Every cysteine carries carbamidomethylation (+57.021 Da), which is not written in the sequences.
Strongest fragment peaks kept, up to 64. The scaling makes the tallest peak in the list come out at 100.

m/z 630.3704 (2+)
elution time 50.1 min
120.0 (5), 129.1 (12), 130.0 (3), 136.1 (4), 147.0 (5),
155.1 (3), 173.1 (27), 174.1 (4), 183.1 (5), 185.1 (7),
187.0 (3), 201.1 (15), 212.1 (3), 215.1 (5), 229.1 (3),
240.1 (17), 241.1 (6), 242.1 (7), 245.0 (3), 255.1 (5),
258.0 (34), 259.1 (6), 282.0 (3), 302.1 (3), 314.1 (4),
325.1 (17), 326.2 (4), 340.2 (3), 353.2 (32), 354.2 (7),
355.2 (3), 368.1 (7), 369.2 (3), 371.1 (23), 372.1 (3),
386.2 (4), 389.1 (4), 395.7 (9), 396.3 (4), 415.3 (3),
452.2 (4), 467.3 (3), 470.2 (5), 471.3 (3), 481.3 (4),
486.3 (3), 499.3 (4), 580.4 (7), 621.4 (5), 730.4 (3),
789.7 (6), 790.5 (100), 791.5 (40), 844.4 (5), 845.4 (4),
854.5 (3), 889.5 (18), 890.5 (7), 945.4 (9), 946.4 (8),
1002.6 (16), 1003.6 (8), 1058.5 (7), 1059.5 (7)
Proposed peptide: EQIVPILNAPR(+10.01)
Probability correct: 0.99
Elemental formula: C50[13C]6H96N12[15N]4O16 | Monoisotopic mass: 1258.7273 Da | Share of listed intensity explained: 57% | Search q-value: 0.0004 | Protein: Dolichyl-diphosphooligosaccharide--protein glycosyltransferase subunit WBP1 (WBP1, P33767) | Protein positions: 186-196 | Protein's organism: Saccharomyces cerevisiae | Neutral mass: 1258.726 Da | Order not fixed by the main ion series: E1-Q2, P5-I6, A9-P10
Assigned peaks:
y1	185.1
y3	353.2
y4	467.3
y5	580.4
y7	790.5
y7^2+	395.7
y8	889.5
y9	1002.6
b2	258.0
b3	371.1
b4	470.2
b2-18	240.1
b4-18	452.2
b10-17	1058.5
precursor-18^2+	621.4
b3 isotope	372.1
y7 isotope	791.5
y9 isotope	1003.6

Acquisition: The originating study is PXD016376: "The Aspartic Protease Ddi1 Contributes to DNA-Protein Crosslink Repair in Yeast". In terms of species, the sample is from Saccharomyces cerevisiae. Conditions of this sample: material: chromatin fraction. enzyme=trypsin. The fragmentation method was HCD, and the measurements were made on Orbitrap Fusion. Fragment m/z values are accurate only to about 0.5.